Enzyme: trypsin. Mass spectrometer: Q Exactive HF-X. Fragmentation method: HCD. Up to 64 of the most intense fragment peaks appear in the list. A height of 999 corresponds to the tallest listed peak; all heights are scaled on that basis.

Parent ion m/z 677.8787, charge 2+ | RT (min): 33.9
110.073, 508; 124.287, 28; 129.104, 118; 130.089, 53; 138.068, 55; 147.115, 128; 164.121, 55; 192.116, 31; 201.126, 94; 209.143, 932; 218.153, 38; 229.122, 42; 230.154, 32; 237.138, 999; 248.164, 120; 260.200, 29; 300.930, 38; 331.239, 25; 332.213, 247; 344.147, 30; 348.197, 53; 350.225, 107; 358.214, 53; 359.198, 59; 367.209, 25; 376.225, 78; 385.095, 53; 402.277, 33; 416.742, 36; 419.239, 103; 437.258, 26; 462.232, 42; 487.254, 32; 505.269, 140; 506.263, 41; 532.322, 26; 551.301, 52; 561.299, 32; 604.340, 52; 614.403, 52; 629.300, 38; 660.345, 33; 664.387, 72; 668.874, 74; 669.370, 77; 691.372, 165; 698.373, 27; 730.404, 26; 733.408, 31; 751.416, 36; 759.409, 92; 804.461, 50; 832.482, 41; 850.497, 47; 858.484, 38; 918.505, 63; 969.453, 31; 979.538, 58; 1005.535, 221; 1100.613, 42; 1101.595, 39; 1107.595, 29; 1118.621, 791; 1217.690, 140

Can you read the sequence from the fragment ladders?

The neutral mass of the precursor (m/z 677.8787, 2+) is 1353.743 Da.

y series | from C-terminus | start H2O + H+ (19.018):
y1 147.115: +128.097 = K
y2 248.164: +101.049 = T
y3 376.225: +128.061 = Q
y4 505.269: +129.044 = E
y5 604.340: +99.071 = V
y6 691.372: +87.032 = S
y7 804.461: +113.089 = L/I
y8 918.505: +114.044 = N
y9 1005.535: +87.030 = S
y10 1118.621: +113.086 = L/I
y11 1217.690: +99.069 = V
From the last y ion to the whole peptide (MH+): 137.06 = H

b series (read from the N-terminus; start 1.007, a proton):
b2 237.138: +236.131 = tentatively H + V, order unknown
b3 350.225: +113.087 = L/I
b4 437.258: +87.033 = S
b5 551.301: +114.043 = N
b6 664.387: +113.086 = L/I
b7 751.416: +87.029 = S
b8 850.497: +99.081 = V
b9 979.538: +129.041 = E
b10 1107.595: +128.057 = Q
Whole peptide (MH+, less water) minus the last b ion: 229.14 = tentatively K + T, order unknown

Matched to HVLSNISVEQTK, 1353.725 Da calc. Caveat: nothing in these steps tells L from I.

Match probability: 0.99
Assignments: 147.115 -> y1; 248.164 -> y2; 376.225 -> y3; 505.269 -> y4; 604.340 -> y5; 691.372 -> y6; 804.461 -> y7; 918.505 -> y8; 1005.535 -> y9; 1118.621 -> y10; 1217.690 -> y11; 237.138 -> b2; 350.225 -> b3; 437.258 -> b4; 551.301 -> b5; 664.387 -> b6; 751.416 -> b7; 850.497 -> b8; 979.538 -> b9; 1107.595 -> b10; 129.104 -> y1-18; 130.089 -> y1-17; 230.154 -> y2-18; 358.214 -> y3-18; 359.198 -> y3-17; 487.254 -> y4-18; 1100.613 -> y10-18; 1101.595 -> y10-17; 332.213 -> b3-18; 733.408 -> b7-18; 367.209 -> b7-18^2; 832.482 -> b8-18; 416.742 -> b8-18^2; 209.143 -> a2; 668.874 -> prec-18^2; 669.370 -> prec-17^2; 201.126 -> int(LS); 229.122 -> int(VE); 110.073 -> immonium H